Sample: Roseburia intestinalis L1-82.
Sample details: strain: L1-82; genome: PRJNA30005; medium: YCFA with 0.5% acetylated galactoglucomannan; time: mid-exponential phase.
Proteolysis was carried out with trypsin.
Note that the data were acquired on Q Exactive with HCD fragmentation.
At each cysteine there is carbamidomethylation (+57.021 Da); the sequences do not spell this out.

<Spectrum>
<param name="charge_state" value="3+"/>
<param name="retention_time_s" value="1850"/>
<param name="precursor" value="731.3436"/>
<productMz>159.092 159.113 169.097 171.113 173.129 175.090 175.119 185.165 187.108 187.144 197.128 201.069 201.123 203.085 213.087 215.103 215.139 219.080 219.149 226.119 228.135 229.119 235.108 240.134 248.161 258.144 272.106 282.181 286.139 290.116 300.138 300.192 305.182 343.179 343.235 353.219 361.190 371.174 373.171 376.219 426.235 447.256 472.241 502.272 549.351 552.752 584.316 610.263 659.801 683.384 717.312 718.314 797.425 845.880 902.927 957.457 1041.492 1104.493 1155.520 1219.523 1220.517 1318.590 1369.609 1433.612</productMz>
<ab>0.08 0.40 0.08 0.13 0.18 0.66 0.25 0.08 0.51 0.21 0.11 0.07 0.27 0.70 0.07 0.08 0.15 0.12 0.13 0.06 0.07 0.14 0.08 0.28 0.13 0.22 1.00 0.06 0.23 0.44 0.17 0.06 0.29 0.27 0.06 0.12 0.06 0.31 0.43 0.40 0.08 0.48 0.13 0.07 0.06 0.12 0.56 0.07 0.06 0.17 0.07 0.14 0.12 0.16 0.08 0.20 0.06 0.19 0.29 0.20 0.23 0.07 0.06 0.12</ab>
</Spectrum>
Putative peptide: AMSVLSGLDVDM[Oxidation]CNVHAAGTK
Est. probability: 99%
Modifications: oxidation on M12; Chemical formula: C89H150N26O32S3; Precursor error: +0.8 ppm; Intensity explained: 81%; Cleavages seen: 15 of 20; Taxon: Roseburia intestinalis; Order not fixed by the main ion series: A1-M2, V4-L5, S6-L8, T20-K21
Marked peaks:
- 159.11: internal-SV-CO
- 169.10: internal-SV-H2O
- 171.11: internal-GL
- 173.13: internal-LS-CO
- 175.09: a2
- 187.11: internal-SV
- 201.07: internal-MS-H2O
- 201.12: internal-LS
- 203.09: b2
- 215.10: internal-DV
- 219.08: internal-MS
- 229.12: internal-LD
- 240.13: internal-LSG-H2O
- 248.16: y2
- 258.14: internal-LSG
- 272.11: b3-H2O
- 282.18: internal-SVL-H2O
- 286.14: internal-GLD
- 290.12: b3
- 300.19: internal-SVL
- 305.18: y3
- 371.17: b4-H2O
- 373.17: internal-SGLD
- 376.22: y4
- 447.26: y5
- 502.27: b5
- 552.75: y10 2+
- 584.32: y6
- 610.26: y11 2+
- 659.80: y12 2+
- 683.38: y7
- 717.31: y13 2+
- 797.43: y8
- 845.88: y16 2+
- 957.46: y9
- 1104.49: y10
- 1155.52: y11-CH4SO
- 1219.52: y11
- 1220.52: y11 isotope
- 1318.59: y12
- 1369.61: y13-CH4SO
- 1433.61: y13